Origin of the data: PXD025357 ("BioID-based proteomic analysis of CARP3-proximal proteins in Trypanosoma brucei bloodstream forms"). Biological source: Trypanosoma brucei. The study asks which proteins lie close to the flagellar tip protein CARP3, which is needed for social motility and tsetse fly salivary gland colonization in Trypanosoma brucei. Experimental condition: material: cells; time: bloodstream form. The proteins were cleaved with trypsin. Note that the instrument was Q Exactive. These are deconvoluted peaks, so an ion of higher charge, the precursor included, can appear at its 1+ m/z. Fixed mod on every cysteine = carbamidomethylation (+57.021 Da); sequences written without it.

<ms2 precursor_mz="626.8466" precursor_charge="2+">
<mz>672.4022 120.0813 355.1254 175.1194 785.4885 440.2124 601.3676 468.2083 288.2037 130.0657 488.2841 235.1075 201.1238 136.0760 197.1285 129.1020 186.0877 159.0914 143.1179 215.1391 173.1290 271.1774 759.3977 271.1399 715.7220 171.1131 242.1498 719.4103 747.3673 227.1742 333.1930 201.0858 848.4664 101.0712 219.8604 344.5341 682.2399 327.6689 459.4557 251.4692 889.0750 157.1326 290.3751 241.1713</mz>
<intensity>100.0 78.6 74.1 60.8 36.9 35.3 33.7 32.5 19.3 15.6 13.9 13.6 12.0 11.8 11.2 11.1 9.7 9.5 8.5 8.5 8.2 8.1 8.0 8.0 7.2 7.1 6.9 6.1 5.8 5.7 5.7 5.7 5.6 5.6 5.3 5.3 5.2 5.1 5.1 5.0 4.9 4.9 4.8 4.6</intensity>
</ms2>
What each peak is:
101.0712	Q immonium
175.1194	y1
201.0858	internal EA
227.1742	internal LL
271.1774	y2-NH3
288.2037	y2
355.1254	b3
440.2124	a4
468.2083	b4
488.2841	y4
601.3676	y5
672.4022	y6
785.4885	y7
Sequence: [Gln->pyro-Glu]-QQDLLALEALR [very strong]
Modifications: cyclisation to pyroglutamate on the N-terminus
Molecular formula: C55H93N15O18
Monoisotopic mass: 1251.6823 Da
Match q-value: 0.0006
From protein: Cilia- and flagella-associated protein 91 (CFAP91, Q386N1)